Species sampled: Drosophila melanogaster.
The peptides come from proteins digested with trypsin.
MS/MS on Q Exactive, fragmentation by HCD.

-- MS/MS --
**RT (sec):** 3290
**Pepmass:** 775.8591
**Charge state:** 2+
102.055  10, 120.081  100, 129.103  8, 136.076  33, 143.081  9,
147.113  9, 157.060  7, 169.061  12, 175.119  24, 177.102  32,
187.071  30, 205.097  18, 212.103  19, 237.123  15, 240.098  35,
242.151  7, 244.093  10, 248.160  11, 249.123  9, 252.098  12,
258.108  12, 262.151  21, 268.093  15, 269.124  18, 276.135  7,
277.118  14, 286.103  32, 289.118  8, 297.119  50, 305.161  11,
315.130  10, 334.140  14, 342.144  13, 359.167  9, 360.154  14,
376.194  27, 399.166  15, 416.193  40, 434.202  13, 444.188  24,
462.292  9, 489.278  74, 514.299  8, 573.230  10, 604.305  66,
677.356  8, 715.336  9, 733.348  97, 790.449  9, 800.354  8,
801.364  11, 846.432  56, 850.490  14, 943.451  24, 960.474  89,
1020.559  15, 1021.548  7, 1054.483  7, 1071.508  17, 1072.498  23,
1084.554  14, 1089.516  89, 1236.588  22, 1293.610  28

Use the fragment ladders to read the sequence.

Charge 2+ and m/z 775.8591 put the neutral mass of the precursor at 1549.704 Da.

y-ion ladder, read starting at the C-terminus, from H2O plus a proton (19.018):
y1 175.119: +156.101 = R
y2 262.151: +87.032 = S
y3 376.194: +114.043 = N
y4 489.278: +113.084 = L/I
y5 604.305: +115.027 = D
y6 733.348: +129.043 = E
y7 846.432: +113.084 = L/I
y8 960.474: +114.042 = N
y9 1089.516: +129.042 = E
y10 1236.588: +147.072 = F
y11 1293.610: +57.022 = G
From the end of the y ladder to the whole peptide (MH+): 257.10 = a mass that would fit A + W, or E + Q

b ions read from the N-terminal end; the starting point is a proton (1.007):
b(n) 187.071: +186.064 = a mass that would fit W, or A + D, or E + G
b(n) 258.108: +71.037 = A
b(n) 315.130: +57.022 = G

The steps fix <186.064>AGFENLEDLNSR, where a mass stands for residues that they leave open. Mass does not tell L from I, so L stands for either.

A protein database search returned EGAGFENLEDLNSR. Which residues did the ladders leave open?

186.064: EG, 186.064 by calculation
Its calculated mass is 1549.701 Da, and the precursor gives 1549.704.

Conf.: confident
Matched peaks:
- a1, 102.055
- imm. F, 120.081
- b2-H2O, 169.061
- y1, 175.119
- internal GF-CO, 177.102
- b2, 187.071
- internal GF, 205.097
- b3-H2O, 240.098
- internal EN, 244.093
- internal FE-CO, 249.123
- b3, 258.108
- y2, 262.151
- internal AGF, 276.135
- internal FE, 277.118
- b4-H2O, 297.119
- b4, 315.130
- internal GFE, 334.140
- y3-NH3, 359.167
- y3, 376.194
- b5-H2O, 444.188
- y4, 489.278
- b6-H2O, 573.230
- y5, 604.305
- y6-H2O, 715.336
- y6, 733.348
- b8-H2O, 800.354
- y7, 846.432
- y8-NH3, 943.451
- y8, 960.474
- y9-H2O, 1071.508
- y9-NH3, 1072.498
- y9, 1089.516
- y10, 1236.588
- y11, 1293.610